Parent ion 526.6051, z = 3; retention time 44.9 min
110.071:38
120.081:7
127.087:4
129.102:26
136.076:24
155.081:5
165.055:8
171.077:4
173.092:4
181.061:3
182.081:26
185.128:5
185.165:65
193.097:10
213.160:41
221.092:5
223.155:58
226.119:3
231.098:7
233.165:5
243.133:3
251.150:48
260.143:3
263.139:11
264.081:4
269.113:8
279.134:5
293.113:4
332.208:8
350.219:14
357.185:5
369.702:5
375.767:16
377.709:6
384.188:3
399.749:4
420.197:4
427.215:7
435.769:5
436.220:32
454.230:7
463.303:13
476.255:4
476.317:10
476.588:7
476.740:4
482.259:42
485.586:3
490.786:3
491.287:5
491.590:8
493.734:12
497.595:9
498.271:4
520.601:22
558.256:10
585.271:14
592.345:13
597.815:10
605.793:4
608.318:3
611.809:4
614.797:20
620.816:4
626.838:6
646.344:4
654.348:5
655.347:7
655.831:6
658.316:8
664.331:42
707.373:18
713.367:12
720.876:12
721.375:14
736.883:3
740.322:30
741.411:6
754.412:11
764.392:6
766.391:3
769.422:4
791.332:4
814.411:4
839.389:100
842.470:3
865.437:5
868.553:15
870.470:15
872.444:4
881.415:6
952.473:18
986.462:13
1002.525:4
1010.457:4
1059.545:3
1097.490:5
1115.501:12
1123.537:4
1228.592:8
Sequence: HIVLEDGTKMKGYS, 0.99
PTMs: none; Precursor mass error: +1.0 ppm; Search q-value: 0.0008; Species: Homo sapiens; Order taken from the database: none
Peak annotations: 269.113 -> y2+, 454.230 -> y4+, 585.271 -> y5+, 713.367 -> y6+, 357.185 -> y6++, 814.411 -> y7+, 436.220 -> y8++, 986.462 -> y9+, 493.734 -> y9++, 1115.501 -> y10+, 558.256 -> y10++, 1228.592 -> y11+, 614.797 -> y11++, 664.331 -> y12++, 720.876 -> y13++, 251.150 -> b2+, 350.219 -> b3+, 463.303 -> b4+, 592.345 -> b5+, 707.373 -> b6+, 764.392 -> b7+, 865.437 -> b8+, 626.838 -> b11++, 655.347 -> b12++, 736.883 -> b13++, 427.215 -> y8-H2O++, 1097.490 -> y10-H2O+, 605.793 -> y11-H2O++, 332.208 -> b3-H2O+, 646.344 -> b12-H2O++, 223.155 -> a2+, 520.601 -> precursor-H2O+++, 185.165 -> internal IV-CO, 193.097 -> internal GY-CO, 213.160 -> internal IV, 221.092 -> internal GY, 243.133 -> internal LE, 260.143 -> internal KM, 110.071 -> immonium H, 136.076 -> immonium Y, 721.375 -> y13++ M+1

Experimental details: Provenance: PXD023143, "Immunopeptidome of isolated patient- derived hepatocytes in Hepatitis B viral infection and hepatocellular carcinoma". This one is from Homo sapiens. Sample conditions: extract: HLA-I bound peptides (immunoprecipitation). Take into account that no protease digestion was applied to these peptides. Instrument: Orbitrap Fusion Lumos (fragmentation by HCD).